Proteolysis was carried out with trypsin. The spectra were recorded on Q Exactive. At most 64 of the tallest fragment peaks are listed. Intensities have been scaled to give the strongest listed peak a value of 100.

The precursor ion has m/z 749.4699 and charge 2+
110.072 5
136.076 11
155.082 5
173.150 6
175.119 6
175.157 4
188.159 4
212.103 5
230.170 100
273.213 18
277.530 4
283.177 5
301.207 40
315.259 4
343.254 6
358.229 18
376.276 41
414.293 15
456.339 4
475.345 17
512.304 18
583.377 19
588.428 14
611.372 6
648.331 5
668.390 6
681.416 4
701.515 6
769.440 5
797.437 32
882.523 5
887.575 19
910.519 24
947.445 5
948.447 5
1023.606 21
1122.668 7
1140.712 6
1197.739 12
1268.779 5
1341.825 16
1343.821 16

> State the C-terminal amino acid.
Lysine [K].

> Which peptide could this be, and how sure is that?
[TMT6plex]-AGPGVGELIVK[TMT6plex] (prob. 99%)

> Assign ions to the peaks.
whole tag (230.170), y1 (376.276), b1 (301.207), b7 (797.437), b8 (910.519), b9 (1023.606), y6 (887.575), a5 (583.377), a1 (273.213), b2 (358.229), b4 (512.304), y2 (475.345), y3 (588.428), y10 (1197.739), b10 (1122.668), b6 (668.390), b5 (611.372), y4 (701.515), y9 (1140.712), int. GP (155.082), a7 (769.440), a8 (882.523), int. GPG (212.103)

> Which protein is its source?
Histone H1 (LOC569982, A0A8M6Z7Z5), residues 28 to 38; the same sequence is also encoded elsewhere (other genes: 1).

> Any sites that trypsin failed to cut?
No missed sites.